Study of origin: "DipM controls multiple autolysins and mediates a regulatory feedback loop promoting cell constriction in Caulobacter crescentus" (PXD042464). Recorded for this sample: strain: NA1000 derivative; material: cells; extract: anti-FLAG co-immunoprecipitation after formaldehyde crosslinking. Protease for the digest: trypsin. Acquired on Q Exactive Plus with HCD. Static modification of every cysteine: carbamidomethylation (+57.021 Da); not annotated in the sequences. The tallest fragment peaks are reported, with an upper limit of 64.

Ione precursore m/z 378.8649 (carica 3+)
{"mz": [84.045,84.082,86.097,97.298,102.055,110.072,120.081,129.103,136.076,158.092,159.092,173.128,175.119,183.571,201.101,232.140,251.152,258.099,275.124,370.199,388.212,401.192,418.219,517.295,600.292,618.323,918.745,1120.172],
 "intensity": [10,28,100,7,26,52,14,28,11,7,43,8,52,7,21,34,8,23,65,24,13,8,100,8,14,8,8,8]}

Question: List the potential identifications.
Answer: HHIETVWGR - firm, 99%

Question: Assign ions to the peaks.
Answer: 84.045 -> immonium E-H2O, 86.097 -> immonium L/I, 102.055 -> immonium E, 110.072 -> immonium H, 158.092 -> y1-NH3, 159.092 -> immonium W, 175.119 -> y1, 201.101 -> y3-NH3²⁺, 232.140 -> y2, 251.152 -> int(HI), 275.124 -> b2, 370.199 -> b3-H2O, 388.212 -> b3, 401.192 -> y3-NH3, 418.219 -> y3, 517.295 -> y4, 600.292 -> b5-H2O